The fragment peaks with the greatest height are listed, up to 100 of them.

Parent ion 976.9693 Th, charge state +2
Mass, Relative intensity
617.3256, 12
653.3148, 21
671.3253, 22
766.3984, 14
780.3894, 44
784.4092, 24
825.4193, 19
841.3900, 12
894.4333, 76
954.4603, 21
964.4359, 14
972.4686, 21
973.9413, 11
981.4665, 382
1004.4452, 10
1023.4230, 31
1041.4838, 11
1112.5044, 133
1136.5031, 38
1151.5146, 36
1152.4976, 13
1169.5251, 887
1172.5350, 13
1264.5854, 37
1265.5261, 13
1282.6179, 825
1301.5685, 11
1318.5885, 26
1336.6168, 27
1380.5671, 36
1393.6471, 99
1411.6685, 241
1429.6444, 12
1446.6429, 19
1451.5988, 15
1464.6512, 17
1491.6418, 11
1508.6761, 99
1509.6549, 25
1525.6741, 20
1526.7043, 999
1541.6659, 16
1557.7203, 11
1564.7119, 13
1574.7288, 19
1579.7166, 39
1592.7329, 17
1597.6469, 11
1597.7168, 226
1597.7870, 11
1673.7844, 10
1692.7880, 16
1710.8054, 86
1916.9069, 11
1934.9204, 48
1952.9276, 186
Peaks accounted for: 617.3256 -> y5, 780.3894 -> y6, 894.4333 -> y7, 981.4665 -> y8, 1112.5044 -> y9, 1169.5251 -> y10, 1282.6179 -> y11, 1411.6685 -> y12, 1597.7168 -> y14, 1710.8054 -> y15, 671.3253 -> b6, 784.4092 -> b7, 972.4686 -> b9, 1336.6168 -> b12, 1464.6512 -> b13, 1592.7329 -> b14, 964.4359 -> y8-NH3, 1151.5146 -> y10-H2O, 1152.4976 -> y10-NH3, 1264.5854 -> y11-H2O, 1393.6471 -> y12-H2O, 1508.6761 -> y13-H2O, 1509.6549 -> y13-NH3, 1579.7166 -> y14-H2O, 1692.7880 -> y15-H2O, 653.3148 -> b6-H2O, 766.3984 -> b7-H2O, 954.4603 -> b9-H2O, 1041.4838 -> b10-H2O, 1318.5885 -> b12-H2O, 1446.6429 -> b13-H2O, 1574.7288 -> b14-H2O, 1673.7844 -> b15-H2O, 1952.9276 -> precursor
Best match: LEIAN[+0.9840]ELGMSNYQQVDK (98%)
Mods: deamidation on N5; Chemical formula: C83H133N21O31S; Precursor mass error: +2.2 ppm; Matched intensity: 73%; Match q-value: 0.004; Protein match: Small, acid-soluble spore protein alpha (sspA, Q183C2); Neutral mass: 1951.924 Da; Residues the ladder does not order: L1-E2, A4-N5, V15-K17

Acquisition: Species of origin: Clostridioides difficile 630. The study compares the proteomes of Peptoclostridium difficile vegetative cells and spores. 15N-labelled vegetative cells are mixed with unlabelled spores for relative quantification of proteins shared or specific to each cell form. Conditions of this sample: strain: 630; method: 15N metabolic labelling; ZIC-HILIC fractionation; nanoLC FT-ICR MS/MS. The proteins had been digested by trypsin.